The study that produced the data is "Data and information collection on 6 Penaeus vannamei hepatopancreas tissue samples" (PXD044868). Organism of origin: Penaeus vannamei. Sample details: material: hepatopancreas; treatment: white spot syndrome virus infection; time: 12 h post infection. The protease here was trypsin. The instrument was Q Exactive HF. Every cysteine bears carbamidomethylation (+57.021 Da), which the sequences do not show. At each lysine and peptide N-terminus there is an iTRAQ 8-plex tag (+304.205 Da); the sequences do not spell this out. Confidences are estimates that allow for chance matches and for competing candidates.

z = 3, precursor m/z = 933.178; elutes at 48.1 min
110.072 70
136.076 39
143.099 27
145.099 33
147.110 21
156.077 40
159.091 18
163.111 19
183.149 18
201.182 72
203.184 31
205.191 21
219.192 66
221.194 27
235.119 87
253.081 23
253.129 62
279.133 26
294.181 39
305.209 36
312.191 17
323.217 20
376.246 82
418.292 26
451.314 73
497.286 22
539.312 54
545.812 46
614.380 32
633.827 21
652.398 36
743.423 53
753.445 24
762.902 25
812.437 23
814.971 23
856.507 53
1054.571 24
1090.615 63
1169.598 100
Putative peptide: AYLTSVDDPLTLNPHIEYK
Confidence: very strong, 99%
Molecular formula: C114[13C]14H201N29[15N]2O38 | Bonds covered: 12 of 18 | Stretches of unproven order: S5-D7, P9-N13
Fragment matches:
110.072	imm H
136.076	imm Y
235.119	int PH
294.181	int PLT-18
312.191	int PLT
376.246	b1
451.314	y1
497.286	y5^2
539.312	b2
545.812	y6^2
614.380	y2
652.398	b3
743.423	y3
753.445	b4
814.971	y11^2
856.507	y4
1054.571	b7
1090.615	y6
1169.598	b8